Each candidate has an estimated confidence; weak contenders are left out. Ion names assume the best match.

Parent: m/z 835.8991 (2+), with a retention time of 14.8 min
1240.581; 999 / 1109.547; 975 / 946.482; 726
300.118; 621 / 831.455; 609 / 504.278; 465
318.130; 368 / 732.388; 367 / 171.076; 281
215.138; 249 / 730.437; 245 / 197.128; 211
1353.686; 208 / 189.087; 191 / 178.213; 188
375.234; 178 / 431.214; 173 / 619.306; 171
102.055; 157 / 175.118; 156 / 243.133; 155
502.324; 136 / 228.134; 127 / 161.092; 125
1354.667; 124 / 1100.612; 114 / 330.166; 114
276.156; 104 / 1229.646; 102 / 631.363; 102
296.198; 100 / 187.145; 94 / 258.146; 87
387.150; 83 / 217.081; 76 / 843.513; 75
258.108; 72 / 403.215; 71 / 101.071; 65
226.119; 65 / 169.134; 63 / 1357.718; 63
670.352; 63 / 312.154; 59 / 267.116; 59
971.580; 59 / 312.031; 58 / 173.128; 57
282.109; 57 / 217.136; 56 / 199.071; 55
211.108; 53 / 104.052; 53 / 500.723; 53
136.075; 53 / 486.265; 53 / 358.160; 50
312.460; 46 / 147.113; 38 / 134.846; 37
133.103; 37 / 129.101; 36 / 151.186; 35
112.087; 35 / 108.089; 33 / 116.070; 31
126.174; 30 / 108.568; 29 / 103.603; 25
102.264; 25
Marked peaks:
- 175.118: y1 +R
- 375.234: y3 +SL
- 504.278: y4 +E
- 619.306: y5 +D
- 732.388: y6 +L
- 831.455: y7 +V
- 946.482: y8 +D
- 1109.547: y9 +Y
- 1240.581: y10 +M
- 189.087: b2 +TS
- 318.130: b3 +E
- 431.214: b4 +L
- 486.265: y4-H2O
- 171.076: b2-H2O
- 300.118: b3-H2O
- 161.092: a2
- 403.215: a4
- 199.071: internal SE-H2O
- 215.138: internal EL-CO
- 217.081: internal SE
- 243.133: internal EL
- 312.154: internal SEL-H2O
- 330.166: internal SEL
- 358.160: internal LDE
- 102.055: immonium E
- 104.052: immonium M
- 112.087: immonium R-NH3
- 136.075: immonium Y
Best match: TSELMYDVLDESLR (confidence 99%)
PTMs: none
Calculated mass: 1669.7869 Da
Share of listed intensity explained: 69%
Backbone bonds with an ion: 11 of 13
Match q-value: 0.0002
Order not shown by the fragments: T1-S2, S12-L13

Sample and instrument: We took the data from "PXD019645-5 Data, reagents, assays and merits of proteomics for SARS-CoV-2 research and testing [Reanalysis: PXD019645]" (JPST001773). The proteins were cleaved with trypsin. Acquisition was done on Orbitrap Fusion Lumos.